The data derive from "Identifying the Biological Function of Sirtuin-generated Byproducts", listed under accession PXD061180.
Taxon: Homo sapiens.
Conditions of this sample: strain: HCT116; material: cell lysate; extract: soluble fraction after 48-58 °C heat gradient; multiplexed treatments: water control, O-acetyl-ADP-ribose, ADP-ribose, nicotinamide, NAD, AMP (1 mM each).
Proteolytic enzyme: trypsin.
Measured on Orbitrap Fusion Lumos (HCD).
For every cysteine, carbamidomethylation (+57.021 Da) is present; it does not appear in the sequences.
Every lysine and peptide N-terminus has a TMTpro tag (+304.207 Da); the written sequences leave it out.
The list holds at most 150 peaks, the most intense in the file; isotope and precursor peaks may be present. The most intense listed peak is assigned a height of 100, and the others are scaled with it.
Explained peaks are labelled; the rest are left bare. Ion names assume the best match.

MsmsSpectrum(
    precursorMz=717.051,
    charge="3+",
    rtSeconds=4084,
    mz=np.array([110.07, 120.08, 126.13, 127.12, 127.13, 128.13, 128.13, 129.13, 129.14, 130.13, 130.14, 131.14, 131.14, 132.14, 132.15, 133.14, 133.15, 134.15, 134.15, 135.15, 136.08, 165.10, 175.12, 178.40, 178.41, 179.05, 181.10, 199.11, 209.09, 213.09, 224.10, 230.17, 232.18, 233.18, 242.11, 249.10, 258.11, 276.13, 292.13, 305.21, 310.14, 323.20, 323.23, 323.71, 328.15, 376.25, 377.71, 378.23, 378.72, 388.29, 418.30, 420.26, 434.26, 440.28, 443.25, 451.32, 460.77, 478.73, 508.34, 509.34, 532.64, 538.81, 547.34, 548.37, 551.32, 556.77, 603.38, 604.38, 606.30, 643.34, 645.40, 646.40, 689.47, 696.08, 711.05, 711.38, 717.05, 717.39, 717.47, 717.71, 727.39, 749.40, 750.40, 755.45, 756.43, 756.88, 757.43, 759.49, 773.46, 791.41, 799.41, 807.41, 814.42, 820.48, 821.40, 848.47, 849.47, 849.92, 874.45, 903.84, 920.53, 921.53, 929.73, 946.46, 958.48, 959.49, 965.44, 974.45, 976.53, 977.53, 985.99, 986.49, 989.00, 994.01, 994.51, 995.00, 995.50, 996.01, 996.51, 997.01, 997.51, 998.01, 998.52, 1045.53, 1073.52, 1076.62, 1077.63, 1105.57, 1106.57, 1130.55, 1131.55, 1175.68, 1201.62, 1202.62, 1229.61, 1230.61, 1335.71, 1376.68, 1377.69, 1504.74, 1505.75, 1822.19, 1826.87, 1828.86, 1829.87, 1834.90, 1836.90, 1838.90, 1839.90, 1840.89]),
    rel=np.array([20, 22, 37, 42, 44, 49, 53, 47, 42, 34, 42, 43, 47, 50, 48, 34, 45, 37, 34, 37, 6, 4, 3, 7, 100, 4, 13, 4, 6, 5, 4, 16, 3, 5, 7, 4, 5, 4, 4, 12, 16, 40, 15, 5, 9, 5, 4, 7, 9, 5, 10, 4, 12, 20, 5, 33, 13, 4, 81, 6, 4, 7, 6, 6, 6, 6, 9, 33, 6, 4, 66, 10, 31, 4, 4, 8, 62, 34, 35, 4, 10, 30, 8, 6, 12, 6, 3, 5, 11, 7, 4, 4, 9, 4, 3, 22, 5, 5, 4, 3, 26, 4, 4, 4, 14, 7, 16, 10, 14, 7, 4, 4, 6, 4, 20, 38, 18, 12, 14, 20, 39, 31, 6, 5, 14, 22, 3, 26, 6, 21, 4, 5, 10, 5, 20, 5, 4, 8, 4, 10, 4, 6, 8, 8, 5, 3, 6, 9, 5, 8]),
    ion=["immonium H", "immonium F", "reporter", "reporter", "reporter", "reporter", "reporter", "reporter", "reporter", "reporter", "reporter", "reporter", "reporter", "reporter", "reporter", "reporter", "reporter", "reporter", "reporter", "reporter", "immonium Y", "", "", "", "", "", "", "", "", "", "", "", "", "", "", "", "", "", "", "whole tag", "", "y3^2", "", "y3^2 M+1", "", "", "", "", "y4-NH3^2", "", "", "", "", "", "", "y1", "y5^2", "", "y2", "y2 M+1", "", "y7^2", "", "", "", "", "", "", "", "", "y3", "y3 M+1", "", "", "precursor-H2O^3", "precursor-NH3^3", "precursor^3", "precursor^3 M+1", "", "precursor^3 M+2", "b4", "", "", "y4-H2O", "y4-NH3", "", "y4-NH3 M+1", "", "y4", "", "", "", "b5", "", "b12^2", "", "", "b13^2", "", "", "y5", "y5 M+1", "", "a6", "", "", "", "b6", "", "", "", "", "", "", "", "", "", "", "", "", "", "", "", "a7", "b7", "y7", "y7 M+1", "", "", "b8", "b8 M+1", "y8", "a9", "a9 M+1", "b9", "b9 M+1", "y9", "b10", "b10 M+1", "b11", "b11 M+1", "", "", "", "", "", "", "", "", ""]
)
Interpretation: GTTYSCVGVFQHGK
Confidence: 99%
Elemental formula: C83[13C]14H151N21[15N]4O27S
Calculated mass: 2148.1283 Da
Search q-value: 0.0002
Residues whose order the peaks leave open: G1-Y4